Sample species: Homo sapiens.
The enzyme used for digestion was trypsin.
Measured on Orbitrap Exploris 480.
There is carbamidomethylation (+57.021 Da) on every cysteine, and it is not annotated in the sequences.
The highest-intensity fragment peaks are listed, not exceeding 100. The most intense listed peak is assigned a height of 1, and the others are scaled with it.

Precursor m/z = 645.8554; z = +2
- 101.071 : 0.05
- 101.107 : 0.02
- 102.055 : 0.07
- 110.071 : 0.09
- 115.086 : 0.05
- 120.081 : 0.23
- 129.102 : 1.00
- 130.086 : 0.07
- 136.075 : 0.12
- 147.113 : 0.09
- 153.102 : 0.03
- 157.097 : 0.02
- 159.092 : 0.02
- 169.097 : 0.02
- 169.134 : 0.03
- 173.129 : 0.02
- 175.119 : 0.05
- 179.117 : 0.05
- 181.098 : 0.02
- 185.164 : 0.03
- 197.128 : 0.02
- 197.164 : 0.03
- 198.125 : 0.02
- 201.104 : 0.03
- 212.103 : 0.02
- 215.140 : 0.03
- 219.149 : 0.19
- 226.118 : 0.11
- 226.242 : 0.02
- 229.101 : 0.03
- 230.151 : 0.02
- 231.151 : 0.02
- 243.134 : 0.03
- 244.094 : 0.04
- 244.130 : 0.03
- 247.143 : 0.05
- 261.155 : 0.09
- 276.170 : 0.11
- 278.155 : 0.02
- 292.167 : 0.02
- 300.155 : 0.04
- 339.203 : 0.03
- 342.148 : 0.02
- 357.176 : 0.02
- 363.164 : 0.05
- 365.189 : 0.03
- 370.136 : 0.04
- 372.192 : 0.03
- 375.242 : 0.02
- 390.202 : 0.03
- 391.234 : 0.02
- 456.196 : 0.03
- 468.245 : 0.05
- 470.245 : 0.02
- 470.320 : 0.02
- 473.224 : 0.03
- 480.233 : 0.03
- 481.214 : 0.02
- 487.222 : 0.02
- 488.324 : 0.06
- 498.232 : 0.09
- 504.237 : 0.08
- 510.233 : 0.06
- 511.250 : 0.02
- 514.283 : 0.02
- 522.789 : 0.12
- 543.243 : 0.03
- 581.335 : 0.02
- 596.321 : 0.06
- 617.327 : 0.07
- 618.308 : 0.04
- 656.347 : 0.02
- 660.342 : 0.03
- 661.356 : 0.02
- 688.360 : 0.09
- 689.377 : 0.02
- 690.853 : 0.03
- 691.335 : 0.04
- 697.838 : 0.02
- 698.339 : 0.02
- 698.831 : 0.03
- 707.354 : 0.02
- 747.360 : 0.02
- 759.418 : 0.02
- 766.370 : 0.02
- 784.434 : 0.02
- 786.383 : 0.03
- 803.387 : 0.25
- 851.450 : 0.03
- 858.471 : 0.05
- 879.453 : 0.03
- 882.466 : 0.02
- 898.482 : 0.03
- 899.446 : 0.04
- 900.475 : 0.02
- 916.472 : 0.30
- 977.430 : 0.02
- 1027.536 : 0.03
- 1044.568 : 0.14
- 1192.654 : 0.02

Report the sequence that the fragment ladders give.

The neutral mass of the precursor (m/z 645.8554, 2+) is 1289.696 Da.

y series from the C-terminal end, starting value H2O + H+ (19.018):
y1 147.113: +128.095 = K
y2 261.155: +114.042 = N
y3 390.202: +129.047 = E
y4 504.237: +114.035 = N
y5 617.327: +113.090 = L/I
y6 688.360: +71.033 = A
y7 803.387: +115.027 = D
y8 916.472: +113.085 = L/I
y9 1044.568: +128.096 = K
From the end of the y ladder to the whole peptide (MH+): 246.14 = a gap (could be F + V, in either order)

b ladder (N-terminus first), start = proton (1.007):
b2 247.143: +246.136 = a gap (could be F + V, in either order)
b3 375.242: +128.099 = K
b4 488.324: +113.082 = L/I

Together the steps give [gap 246.136]KLDALNENK, with each open stretch written as its mass. L stands for leucine or isoleucine, which have the same mass.

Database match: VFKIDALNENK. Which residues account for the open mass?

VF accounts for the 246.136 gap (calc. 246.137).
Calculated mass 1289.698 Da; observed 1289.696 Da.

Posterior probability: 99%
Annotated peaks:
m/z 101.107: K immonium
m/z 102.055: E immonium
m/z 120.081: F immonium
m/z 129.102: y1-H2O
m/z 130.086: y1-NH3
m/z 147.113: y1
m/z 219.149: a2
m/z 244.130: y2-NH3
m/z 247.143: b2
m/z 261.155: y2
m/z 300.155: y5-H2O++
m/z 357.176: internal LNE
m/z 372.192: y3-H2O
m/z 375.242: b3
m/z 390.202: y3
m/z 470.320: b4-H2O
m/z 487.222: y4-NH3
m/z 488.324: b4
m/z 504.237: y4
m/z 522.789: y9++
m/z 596.321: y10++
m/z 617.327: y5
m/z 688.360: y6
m/z 803.387: y7
m/z 899.446: y8-NH3
m/z 916.472: y8
m/z 1027.536: y9-NH3
m/z 1044.568: y9